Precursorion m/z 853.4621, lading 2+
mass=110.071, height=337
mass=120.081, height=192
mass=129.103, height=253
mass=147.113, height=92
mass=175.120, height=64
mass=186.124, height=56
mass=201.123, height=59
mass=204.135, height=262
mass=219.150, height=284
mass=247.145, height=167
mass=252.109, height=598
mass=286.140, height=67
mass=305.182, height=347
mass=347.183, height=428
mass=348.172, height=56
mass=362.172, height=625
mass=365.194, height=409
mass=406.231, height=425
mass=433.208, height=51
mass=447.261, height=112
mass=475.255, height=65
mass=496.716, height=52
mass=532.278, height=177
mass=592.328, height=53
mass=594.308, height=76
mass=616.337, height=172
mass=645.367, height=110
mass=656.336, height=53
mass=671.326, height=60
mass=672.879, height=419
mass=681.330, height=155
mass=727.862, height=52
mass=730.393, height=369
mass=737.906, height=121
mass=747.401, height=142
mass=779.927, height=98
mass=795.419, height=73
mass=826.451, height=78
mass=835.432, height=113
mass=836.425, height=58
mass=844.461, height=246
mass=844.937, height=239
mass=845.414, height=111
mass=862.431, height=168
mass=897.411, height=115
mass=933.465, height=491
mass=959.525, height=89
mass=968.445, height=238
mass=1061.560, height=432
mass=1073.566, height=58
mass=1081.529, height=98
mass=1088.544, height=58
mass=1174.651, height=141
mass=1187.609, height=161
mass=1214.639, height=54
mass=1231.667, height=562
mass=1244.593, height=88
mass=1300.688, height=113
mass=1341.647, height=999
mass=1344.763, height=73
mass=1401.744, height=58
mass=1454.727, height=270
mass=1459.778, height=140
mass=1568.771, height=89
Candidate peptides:
1. FVDIGLKADNNITTGK (high)
Formula: C75H124N20O25
Monoisotopic mass: 1704.9046 Da
Cleavages seen: 15 of 15
Neutral mass: 1704.910 Da
Peak identities: 147.113 y1+ | 204.135 y2+ | 305.182 y3+ | 406.231 y4+ | 747.401 y7+ | 862.431 y8+ | 933.465 y9+ | 1061.560 y10+ | 1174.651 y11+ | 1231.667 y12+ | 616.337 y12++ | 672.879 y13++ | 1459.778 y14+ | 730.393 y14++ | 779.927 y15++ | 247.145 b2+ | 362.172 b3+ | 475.255 b4+ | 532.278 b5+ | 645.367 b6+ | 959.525 b9+ | 1073.566 b10+ | 1187.609 b11+ | 594.308 b11++ | 1300.688 b12+ | 1401.744 b13+ | 129.103 y1-H2O+ | 186.124 y2-H2O+ | 1214.639 y12-NH3+ | 219.150 a2+ | 447.261 a4+ | 844.461 prec-H2O++ | 286.140 int DIG | 120.081 F immonium
Looks chimeric with: HNLPYIATDSTFGNR [z=2] - 175.120 y1+ | 252.109 b2+ | 365.194 b3+ | 681.330 y6+ | 897.411 y8+ | 968.445 y9+ | 1081.529 y10+ | 1244.593 y11+ | 1341.647 y12+ | 1454.727 y13+ | 1568.771 y14+

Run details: The study's record names Nitratidesulfovibrio vulgaris str. Hildenborough and Methanococcus maripaludis S2. The sample: treatment: monoculture; material: whole cells; medium: CCMA medium, anaerobic, 37 °C; time: stationary phase. Protease for the digest: trypsin. Mass spectrometer Orbitrap Exploris 480, fragmentation HCD.